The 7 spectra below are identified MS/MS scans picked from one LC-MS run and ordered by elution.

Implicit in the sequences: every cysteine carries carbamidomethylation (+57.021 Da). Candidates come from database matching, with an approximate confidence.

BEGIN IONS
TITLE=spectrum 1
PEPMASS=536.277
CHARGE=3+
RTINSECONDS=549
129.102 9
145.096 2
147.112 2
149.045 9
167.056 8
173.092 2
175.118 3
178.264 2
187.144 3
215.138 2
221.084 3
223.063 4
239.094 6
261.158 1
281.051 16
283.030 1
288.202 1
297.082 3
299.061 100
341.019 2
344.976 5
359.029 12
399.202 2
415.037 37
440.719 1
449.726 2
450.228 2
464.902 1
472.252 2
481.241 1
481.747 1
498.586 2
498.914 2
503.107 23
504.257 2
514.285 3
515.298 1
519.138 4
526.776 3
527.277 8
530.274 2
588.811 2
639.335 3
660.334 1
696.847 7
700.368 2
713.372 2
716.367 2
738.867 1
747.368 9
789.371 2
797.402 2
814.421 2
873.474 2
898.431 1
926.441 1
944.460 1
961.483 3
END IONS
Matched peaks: 175.118 y(1), 713.372 y(6), 814.421 y(7), 961.483 y(8), 481.241 y(8)^2, 588.811 y(10)^2, 639.335 y(11)^2, 696.847 y(12)^2, 464.902 y(12)^3, 747.368 y(13)^2, 498.586 y(13)^3, 215.138 b(2), 797.402 y(7)-17, 399.202 y(7)-17^2, 944.460 y(8)-17, 738.867 y(13)-17^2, 187.144 a(2), 530.274 parent-18^3, 481.747 y(8)^2 isotope
Peptide: LTDTSKFTGSHKER, probability 0.90
Organism: Mus musculus

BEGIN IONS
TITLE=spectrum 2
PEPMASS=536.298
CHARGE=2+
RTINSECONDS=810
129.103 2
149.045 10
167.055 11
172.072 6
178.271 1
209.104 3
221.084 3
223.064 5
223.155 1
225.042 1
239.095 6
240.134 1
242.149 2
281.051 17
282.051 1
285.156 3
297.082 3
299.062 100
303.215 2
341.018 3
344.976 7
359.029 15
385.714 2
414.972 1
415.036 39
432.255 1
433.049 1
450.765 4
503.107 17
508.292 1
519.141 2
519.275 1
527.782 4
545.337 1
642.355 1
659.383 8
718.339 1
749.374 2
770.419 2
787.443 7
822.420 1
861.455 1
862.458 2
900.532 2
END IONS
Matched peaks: 303.215 y(2), 432.255 y(3), 545.337 y(4), 659.383 y(5), 787.443 y(6), 900.532 y(7), 450.765 y(7)^2, 172.072 b(2), 285.156 b(3), 129.103 y(1)-18, 642.355 y(5)-17, 770.419 y(6)-17, 385.714 y(6)-17^2, 527.782 parent-17^2
Peptide: GNLQNLERK, probability 0.90
Organism: Mus musculus

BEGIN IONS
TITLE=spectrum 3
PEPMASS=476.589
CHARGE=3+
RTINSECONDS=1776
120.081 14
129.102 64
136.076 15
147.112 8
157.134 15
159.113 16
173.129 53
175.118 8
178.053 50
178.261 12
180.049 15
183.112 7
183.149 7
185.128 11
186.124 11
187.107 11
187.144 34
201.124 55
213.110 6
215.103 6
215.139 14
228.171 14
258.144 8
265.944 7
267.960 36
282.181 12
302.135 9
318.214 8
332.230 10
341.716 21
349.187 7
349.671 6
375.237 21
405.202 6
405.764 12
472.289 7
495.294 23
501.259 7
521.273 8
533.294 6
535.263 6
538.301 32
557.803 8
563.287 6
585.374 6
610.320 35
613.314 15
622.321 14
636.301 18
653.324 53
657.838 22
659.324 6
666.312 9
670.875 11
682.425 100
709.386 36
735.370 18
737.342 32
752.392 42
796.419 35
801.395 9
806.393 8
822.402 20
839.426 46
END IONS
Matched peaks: 147.112 y(1), 405.202 y(3), 533.294 y(4), 801.395 y(6), 501.259 y(8)^2, 557.803 y(9)^2, 622.321 y(10)^2, 657.838 y(11)^2, 185.128 b(2), 129.102 y(1)-18, 258.144 y(2)-18, 613.314 y(10)-18^2, 157.134 a(2)
Peptide: LAELSLHMKEEK, probability 0.90
Organism: Mus musculus

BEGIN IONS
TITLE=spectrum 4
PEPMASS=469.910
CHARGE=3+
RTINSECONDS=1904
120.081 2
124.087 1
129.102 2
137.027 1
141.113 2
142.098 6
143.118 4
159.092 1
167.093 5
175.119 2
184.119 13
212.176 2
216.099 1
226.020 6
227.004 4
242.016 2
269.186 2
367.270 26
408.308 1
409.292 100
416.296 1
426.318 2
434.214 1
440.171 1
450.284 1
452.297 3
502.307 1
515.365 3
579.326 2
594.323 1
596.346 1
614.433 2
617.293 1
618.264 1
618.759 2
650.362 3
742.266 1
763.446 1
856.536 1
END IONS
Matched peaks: 175.119 y(1), 450.284 y(3), 579.326 y(4), 650.362 y(5), 763.446 y(6), 434.214 b(4)-64, 120.081 imm F
Peptide: M[Oxidation]VNHFIAEFKR, probability 0.90
Organism: Mus musculus

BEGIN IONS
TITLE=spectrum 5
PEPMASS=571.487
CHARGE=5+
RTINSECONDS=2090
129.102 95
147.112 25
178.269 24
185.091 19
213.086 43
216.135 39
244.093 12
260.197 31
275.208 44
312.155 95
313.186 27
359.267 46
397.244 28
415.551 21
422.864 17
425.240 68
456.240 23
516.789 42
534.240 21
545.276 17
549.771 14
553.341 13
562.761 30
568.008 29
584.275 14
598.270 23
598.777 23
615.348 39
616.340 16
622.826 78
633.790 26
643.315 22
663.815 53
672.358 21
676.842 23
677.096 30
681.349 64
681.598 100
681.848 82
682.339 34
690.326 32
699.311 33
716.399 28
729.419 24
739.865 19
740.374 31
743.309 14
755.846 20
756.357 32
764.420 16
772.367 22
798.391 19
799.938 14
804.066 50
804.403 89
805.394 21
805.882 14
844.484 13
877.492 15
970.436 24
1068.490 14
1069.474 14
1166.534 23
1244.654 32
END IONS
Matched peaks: 147.112 y(1), 275.208 y(2), 615.348 y(5), 716.399 y(6), 844.484 y(7), 516.789 y(9)^2, 1244.654 y(11), 622.826 y(11)^2, 415.551 y(11)^3, 672.358 y(12)^2, 764.420 y(14)^2, 799.938 y(15)^2, 804.066 y(22)^3, 545.276 y(25)^5, 699.311 b(13)^2, 755.846 b(14)^2, 805.394 b(15)^2, 129.102 y(1)-18, 312.155 VPD internal, 313.186 PSK internal, 425.240 LVPD internal, 804.403 y(22)^3 isotope
Peptide: MPSKPGEDFEHAALVPDTSKTPQDKK, probability 0.90
Organism: Mus musculus

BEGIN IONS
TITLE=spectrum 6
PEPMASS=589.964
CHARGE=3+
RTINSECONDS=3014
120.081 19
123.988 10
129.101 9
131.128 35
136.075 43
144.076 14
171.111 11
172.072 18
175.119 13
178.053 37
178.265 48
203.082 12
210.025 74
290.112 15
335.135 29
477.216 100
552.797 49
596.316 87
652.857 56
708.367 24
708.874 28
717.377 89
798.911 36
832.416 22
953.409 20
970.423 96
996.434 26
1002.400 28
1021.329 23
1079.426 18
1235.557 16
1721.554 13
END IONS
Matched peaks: 175.119 y(1), 552.797 y(10)^2, 596.316 y(11)^2, 652.857 y(12)^2, 717.377 y(13)^2, 798.911 y(14)^2, 172.072 b(2), 335.135 b(3), 708.367 y(13)-18^2, 144.076 a(2), 120.081 imm F, 136.075 imm Y, 708.874 y(13)-18^2 isotope
Peptide: NGYELSPTAAANFTRR, probability 0.90
Organism: Mus musculus

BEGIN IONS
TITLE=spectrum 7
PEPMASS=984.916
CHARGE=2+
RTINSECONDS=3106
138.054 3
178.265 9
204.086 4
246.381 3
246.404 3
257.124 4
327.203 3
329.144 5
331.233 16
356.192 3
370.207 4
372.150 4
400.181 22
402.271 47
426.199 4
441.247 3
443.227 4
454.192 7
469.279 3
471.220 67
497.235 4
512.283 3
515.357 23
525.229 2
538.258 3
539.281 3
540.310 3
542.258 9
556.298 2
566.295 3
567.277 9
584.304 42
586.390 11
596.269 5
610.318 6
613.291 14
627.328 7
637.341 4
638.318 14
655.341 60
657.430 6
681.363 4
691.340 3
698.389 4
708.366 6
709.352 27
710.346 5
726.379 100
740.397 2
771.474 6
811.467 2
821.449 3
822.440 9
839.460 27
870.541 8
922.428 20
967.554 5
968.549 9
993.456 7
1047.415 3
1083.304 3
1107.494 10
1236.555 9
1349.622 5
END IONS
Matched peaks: 538.258 y(4), 710.346 y(6), 922.428 y(8), 993.456 y(9), 497.235 y(9)^2, 1107.494 y(10), 1236.555 y(11), 1349.622 y(12), 1047.415 b(10)
Peptide: TADDGCLENAPDTAEFSR, probability 0.90
Organism: Mus musculus

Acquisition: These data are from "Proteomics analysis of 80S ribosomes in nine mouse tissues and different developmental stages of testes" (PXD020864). Taxon: Mus musculus. Recorded for this sample: material: brain; time: adult; extract: 80S ribosome (monosome) proteins. The protease used was trypsin. Instrument: Orbitrap Fusion Lumos, HCD.